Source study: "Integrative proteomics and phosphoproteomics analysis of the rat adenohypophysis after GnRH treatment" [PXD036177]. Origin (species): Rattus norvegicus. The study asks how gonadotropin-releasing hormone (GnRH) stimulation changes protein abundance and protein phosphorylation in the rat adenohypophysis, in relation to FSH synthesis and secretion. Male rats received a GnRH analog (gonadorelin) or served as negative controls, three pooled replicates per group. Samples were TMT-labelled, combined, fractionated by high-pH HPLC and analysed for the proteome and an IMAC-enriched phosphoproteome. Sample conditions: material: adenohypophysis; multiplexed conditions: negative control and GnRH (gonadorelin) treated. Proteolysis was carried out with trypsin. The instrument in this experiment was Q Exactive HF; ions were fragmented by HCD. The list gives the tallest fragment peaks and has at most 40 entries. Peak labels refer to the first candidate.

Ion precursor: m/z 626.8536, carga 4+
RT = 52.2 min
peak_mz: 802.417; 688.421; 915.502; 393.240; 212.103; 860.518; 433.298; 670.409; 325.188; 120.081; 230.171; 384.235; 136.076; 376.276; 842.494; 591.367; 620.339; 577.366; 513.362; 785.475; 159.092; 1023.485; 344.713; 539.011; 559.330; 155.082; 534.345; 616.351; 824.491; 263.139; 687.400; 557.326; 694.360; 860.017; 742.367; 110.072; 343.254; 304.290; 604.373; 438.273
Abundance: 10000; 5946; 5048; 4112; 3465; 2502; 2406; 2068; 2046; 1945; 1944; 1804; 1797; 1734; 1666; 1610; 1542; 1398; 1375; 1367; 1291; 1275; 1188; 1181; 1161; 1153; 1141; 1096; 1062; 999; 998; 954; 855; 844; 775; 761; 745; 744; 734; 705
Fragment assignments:
m/z 376.276: y1 +K[TMT6plex]
m/z 433.298: y2 +G
m/z 534.345: y3 +T
m/z 591.367: y4 +G
m/z 688.421: y5 +P
m/z 344.713: y5++
m/z 785.475: y6 +P
m/z 393.240: y6++
m/z 842.494: y7 +G
m/z 559.330: b3 +[TMT6plex]-SLE
m/z 616.351: b4 +G
m/z 802.417: b6 +AD
m/z 915.502: b7 +L
m/z 670.409: y5-H2O
m/z 384.235: y6-H2O++
m/z 824.491: y7-H2O
m/z 155.082: internal GP
m/z 212.103: internal PN
m/z 325.188: internal LPN
m/z 438.273: internal LPNL
m/z 120.081: F immonium
m/z 136.076: Y immonium
m/z 230.171: tag ion
Call: [TMT6plex]-SLEGADLPNLLFYGPPGTGK[TMT6plex]
How sure: 99%
Formula: C110[13C]8H184N24[15N]2O33 | Theoretical neutral mass: 2503.3728 Da | Mass error: +5.0 ppm | Explained intensity: 75% | Backbone bonds with an ion: 11 of 19 | From protein: Replication factor C subunit 4 (Rfc4, F7FPS8) | Observed mass: 2503.385 Da